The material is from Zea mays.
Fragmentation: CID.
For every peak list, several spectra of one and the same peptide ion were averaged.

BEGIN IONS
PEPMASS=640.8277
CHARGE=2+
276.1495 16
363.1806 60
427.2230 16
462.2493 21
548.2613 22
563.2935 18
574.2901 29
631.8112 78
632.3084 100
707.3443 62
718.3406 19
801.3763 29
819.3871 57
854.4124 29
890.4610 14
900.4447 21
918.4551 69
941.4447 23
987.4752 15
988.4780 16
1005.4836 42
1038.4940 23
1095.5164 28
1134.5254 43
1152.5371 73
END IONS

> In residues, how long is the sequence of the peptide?
Number of residues: 13.

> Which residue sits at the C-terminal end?
Lysine, K.

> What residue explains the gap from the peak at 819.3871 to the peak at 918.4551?
Measured gap 99.0680 versus residue mass 99.0684: a match to valine (V).

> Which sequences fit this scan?
KGGPSFGSTVSEK, probability 99%

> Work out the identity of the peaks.
y2 at 276.1495, y3 at 363.1806, b5 at 427.2230, y4 at 462.2493, y11++ at 548.2613, y5 at 563.2935, b6 at 574.2901, p-H2O++ at 631.8112, p-NH3++ at 632.3084, y7 at 707.3443, b8 at 718.3406, b9-H2O at 801.3763, b9 at 819.3871, y8 at 854.4124, a10 at 890.4610, b10-H2O at 900.4447, b10 at 918.4551, y9 at 941.4447, b11-H2O at 987.4752, b11-H2O 13C at 988.4780, b11 at 1005.4836, y10 at 1038.4940, y11 at 1095.5164, b12 at 1134.5254, y12 at 1152.5371

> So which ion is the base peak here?
The annotation at m/z 632.3084 is p-NH3++, which stands for the whole peptide after loss of ammonia.

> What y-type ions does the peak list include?
y2, y3, y4, y5, y7, y8, y9, y10, y11 and y12.

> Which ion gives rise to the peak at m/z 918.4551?
At m/z 918.4551 the ion is b10, which denotes the first 10 residues (KGGPSFGSTV), charge 1+.

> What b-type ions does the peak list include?
b5, b6, b8, b9, b10, b11 and b12.